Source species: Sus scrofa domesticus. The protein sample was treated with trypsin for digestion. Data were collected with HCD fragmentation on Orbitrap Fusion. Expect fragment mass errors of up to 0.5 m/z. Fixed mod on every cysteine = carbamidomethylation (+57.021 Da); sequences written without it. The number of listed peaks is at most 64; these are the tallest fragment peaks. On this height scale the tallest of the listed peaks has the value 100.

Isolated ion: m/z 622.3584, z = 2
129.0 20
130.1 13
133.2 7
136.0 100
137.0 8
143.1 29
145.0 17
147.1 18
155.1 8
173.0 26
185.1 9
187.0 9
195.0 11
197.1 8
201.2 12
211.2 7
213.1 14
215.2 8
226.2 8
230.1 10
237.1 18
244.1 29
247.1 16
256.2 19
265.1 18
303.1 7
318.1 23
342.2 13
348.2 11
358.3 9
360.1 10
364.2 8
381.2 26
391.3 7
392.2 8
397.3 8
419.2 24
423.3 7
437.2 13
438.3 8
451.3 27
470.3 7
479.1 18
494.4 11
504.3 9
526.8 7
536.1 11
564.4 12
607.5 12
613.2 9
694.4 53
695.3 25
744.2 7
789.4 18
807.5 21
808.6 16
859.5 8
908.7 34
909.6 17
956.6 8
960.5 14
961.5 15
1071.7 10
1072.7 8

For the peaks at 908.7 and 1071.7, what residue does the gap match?
Peak-to-peak difference 163.0; matches tyrosine (Y), residue mass 163.1.

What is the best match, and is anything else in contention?
ATYTISIIHPK - 0.99

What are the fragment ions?
129.0 y1-18 | 136.0 imm Y | 145.0 a2 | 147.1 y1 | 155.1 b2-18 | 173.0 b2 | 226.2 y2-18 | 244.1 y2 | 318.1 b3-18 | 364.2 y3-17 | 381.2 y3 | 419.2 b4-18 | 437.2 b4 | 494.4 y4 | 607.5 y5 | 694.4 y6 | 695.3 y6 M+1 | 807.5 y7 | 908.7 y8 | 909.6 y8 M+1 | 1071.7 y9 | 1072.7 y9 M+1

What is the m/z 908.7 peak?
m/z 908.7 is identified as y8, representing the last 8 residues (TISIIHPK), charge 1+.

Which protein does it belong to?
Glutamyl aminopeptidase (ENPEP, Q95334), residues 231 to 241.

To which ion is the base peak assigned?
m/z 136.0 is labelled imm Y, which refers to the immonium ion of tyrosine.